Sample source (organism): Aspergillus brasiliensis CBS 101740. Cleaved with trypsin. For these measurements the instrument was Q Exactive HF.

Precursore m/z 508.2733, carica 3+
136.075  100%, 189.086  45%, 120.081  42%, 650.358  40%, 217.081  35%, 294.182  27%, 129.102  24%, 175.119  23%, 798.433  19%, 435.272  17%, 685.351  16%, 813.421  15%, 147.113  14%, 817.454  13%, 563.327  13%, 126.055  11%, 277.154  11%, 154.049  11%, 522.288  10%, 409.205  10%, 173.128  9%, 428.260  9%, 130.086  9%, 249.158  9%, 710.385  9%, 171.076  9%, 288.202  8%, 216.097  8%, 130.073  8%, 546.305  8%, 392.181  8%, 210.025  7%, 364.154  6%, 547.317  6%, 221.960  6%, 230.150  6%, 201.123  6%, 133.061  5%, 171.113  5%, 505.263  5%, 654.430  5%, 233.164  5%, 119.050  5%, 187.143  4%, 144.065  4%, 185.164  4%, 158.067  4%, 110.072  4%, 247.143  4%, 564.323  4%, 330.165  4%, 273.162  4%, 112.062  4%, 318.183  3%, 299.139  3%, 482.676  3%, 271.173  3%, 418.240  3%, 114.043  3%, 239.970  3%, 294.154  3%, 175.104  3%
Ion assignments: 175.119 [y1], 288.202 [y2], 435.272 [y3], 563.327 [y4], 650.358 [y5], 813.421 [y6], 230.150 [b2], 547.317 [b5], 710.385 [b6], 271.173 [y2-NH3], 418.240 [y3-NH3], 546.305 [y4-NH3], 171.113 [int VA], 216.097 [int SQ], 120.081 [imm F], 136.075 [imm Y]
Proposed peptide: TKVAFYYSQFLR (99%)
Mods: none | Molecular formula: C74H107N17O18 | Calculated mass: 1521.7980 Da | Intensity explained: 42% | Neutral mass: 1521.798 Da